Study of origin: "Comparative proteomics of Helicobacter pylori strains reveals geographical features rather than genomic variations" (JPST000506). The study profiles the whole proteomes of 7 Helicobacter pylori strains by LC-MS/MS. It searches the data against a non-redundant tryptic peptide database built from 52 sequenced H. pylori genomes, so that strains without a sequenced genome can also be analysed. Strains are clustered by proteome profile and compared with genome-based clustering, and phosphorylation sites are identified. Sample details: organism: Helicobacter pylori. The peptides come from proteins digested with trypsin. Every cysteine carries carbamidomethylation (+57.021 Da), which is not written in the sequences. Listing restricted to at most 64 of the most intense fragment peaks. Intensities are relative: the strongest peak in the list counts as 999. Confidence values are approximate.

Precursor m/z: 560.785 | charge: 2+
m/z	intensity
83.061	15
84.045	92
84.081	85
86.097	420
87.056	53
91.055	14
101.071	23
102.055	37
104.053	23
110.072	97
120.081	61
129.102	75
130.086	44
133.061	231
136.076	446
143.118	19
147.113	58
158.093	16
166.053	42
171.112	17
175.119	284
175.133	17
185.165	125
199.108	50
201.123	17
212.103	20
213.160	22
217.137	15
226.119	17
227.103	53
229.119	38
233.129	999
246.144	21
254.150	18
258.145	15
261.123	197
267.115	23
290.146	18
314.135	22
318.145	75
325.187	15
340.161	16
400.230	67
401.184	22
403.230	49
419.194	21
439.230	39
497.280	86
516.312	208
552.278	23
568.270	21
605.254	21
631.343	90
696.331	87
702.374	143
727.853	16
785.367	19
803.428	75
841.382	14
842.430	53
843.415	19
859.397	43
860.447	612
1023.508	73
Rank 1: PYGTADILDR
Posterior probability: 99%
Mods: none; Elemental formula: C49H77N13O17; Calculated mass: 1119.5560 Da; Share of listed intensity explained: 68%; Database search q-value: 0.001; Species: Helicobacter pylori
Annotation:
83.061	15	?
84.045	92	?
84.081	85	?
86.097	420	L/I immonium
87.056	53	?
91.055	14	?
101.071	23	?
102.055	37	?
104.053	23	?
110.072	97	?
120.081	61	?
129.102	75	?
130.086	44	?
133.061	231	?
136.076	446	Y immonium
143.118	19	?
147.113	58	?
158.093	16	y1-NH3+
166.053	42	?
171.112	17	?
175.119	284	y1+
175.133	17	?
185.165	125	?
199.108	50	?
201.123	17	int DI-CO
212.103	20	?
213.160	22	?
217.137	15	?
226.119	17	?
227.103	53	?
229.119	38	int DI
233.129	999	a2+
246.144	21	?
254.150	18	?
258.145	15	?
261.123	197	b2+
267.115	23	?
290.146	18	y2+
314.135	22	?
318.145	75	b3+
325.187	15	?
340.161	16	?
400.230	67	?
401.184	22	b4-H2O+
403.230	49	y3+
419.194	21	b4+
439.230	39	?
497.280	86	?
516.312	208	y4+
552.278	23	precursor-NH3++
568.270	21	?
605.254	21	b6+
631.343	90	y5+
696.331	87	?
702.374	143	y6+
727.853	16	?
785.367	19	?
803.428	75	y7+
841.382	14	?
842.430	53	y8-H2O+
843.415	19	y8-NH3+
859.397	43	?
860.447	612	y8+
1023.508	73	y9+